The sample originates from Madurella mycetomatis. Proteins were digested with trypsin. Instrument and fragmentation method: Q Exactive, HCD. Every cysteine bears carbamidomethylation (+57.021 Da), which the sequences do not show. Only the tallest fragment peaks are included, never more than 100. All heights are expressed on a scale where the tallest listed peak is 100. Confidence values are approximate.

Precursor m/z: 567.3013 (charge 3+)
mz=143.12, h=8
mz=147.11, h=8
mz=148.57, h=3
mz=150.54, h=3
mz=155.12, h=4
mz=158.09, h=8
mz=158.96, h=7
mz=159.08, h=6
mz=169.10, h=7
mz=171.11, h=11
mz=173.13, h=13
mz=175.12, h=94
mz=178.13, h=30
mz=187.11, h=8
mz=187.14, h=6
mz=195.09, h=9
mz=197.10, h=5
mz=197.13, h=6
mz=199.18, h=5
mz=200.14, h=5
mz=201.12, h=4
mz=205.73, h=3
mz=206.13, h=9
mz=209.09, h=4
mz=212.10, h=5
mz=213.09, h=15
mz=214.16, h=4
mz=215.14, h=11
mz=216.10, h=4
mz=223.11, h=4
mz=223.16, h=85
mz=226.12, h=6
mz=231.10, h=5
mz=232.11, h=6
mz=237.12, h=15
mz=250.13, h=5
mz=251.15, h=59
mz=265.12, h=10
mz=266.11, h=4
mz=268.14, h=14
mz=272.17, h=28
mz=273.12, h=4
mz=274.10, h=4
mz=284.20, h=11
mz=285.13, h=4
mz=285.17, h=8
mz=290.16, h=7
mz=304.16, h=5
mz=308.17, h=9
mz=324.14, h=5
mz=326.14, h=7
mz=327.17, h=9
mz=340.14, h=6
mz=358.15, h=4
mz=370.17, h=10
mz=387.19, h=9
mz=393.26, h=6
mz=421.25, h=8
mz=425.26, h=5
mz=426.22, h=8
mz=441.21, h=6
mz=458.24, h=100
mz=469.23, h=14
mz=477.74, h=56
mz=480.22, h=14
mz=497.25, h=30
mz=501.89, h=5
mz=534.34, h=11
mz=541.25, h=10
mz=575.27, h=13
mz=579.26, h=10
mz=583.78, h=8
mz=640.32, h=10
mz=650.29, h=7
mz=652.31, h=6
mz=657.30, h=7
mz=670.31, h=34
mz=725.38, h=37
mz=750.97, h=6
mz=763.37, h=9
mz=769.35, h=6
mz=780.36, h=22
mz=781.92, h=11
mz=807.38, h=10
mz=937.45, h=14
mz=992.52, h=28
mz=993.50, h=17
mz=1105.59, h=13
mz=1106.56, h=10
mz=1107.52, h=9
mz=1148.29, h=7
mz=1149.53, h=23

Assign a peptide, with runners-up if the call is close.
HLGLLPDQRPDAPDR [99%]

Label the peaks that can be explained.
* 143.12 = internal LG-CO
* 158.09 = y1-NH3
* 169.10 = internal AP
* 171.11 = internal LG
* 175.12 = y1
* 213.09 = internal PD
* 223.16 = a2
* 251.15 = b2
* 273.12 = y2-NH3
* 284.20 = internal LGL
* 285.17 = internal QR
* 290.16 = b3-H2O
* 308.17 = b3
* 370.17 = y3-NH3
* 387.19 = y3
* 393.26 = a4
* 421.25 = b4
* 441.21 = y4-NH3
* 458.24 = y4
* 469.23 = y8-NH3^2+
* 477.74 = y8^2+
* 497.25 = internal PDQR
* 534.34 = b5
* 575.27 = y10-NH3^2+
* 583.78 = y10^2+
* 640.32 = y11^2+
* 652.31 = y6-H2O
* 670.31 = y6
* 725.38 = y13^2+
* 781.92 = y14^2+
* 937.45 = y8-NH3
* 1149.53 = y10-NH3

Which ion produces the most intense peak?
Peak at m/z 458.24, assigned y4: the last 4 residues (APDR), charge 1+.

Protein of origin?
Phospholipase (MMYC01_206256, A0A175VY89), residues 698 to 712.

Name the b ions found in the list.
b2, b3, b4 and b5.